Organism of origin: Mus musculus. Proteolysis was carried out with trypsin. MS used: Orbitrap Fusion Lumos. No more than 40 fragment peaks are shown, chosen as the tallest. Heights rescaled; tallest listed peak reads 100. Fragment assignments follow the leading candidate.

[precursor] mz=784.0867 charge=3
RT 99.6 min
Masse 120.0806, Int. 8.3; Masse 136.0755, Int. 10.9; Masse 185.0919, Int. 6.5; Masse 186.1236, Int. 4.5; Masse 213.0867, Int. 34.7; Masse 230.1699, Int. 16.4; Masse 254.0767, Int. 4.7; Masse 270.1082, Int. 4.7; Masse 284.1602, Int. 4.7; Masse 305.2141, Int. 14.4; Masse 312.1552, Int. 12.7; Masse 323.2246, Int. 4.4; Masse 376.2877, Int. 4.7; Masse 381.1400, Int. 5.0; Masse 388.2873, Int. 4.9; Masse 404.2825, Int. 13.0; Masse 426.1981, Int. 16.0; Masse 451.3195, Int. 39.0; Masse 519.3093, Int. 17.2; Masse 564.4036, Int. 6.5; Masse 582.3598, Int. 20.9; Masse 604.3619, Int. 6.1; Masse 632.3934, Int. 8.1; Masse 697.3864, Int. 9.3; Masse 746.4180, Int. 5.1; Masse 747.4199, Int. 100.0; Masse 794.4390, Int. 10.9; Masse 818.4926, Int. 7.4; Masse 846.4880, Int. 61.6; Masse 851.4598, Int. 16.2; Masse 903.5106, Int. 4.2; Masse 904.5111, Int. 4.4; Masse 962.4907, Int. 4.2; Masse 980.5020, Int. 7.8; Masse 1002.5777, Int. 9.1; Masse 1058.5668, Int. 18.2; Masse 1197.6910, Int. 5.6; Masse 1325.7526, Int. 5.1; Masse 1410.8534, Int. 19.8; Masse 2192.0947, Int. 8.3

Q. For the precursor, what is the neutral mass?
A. The value is 2349.238 Da, the product of (m/z − 1.00728) and 3.

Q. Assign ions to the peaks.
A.
451.3195 y1 +K(tmtpro)
582.3598 y2 +M
697.3864 y3 +D
794.4390 y4 +P
851.4598 y5 +G
980.5020 y6 +E
404.2825 b1 +(tmtpro)-V
519.3093 b2 +D
632.3934 b3 +I
747.4199 b4 +D
846.4880 b5 +V
1058.5668 b7 +PD
962.4907 y6-H2O
376.2877 a1
818.4926 a5
185.0919 PD-CO internal
213.0867 PD internal
270.1082 GPD internal
312.1552 DVP internal
426.1981 PDVN internal
305.2141 intact tag

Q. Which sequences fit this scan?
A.
- (tmtpro)-VDIDVPDVNVEGPDMK(tmtpro) (99%)

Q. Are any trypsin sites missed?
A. None were missed.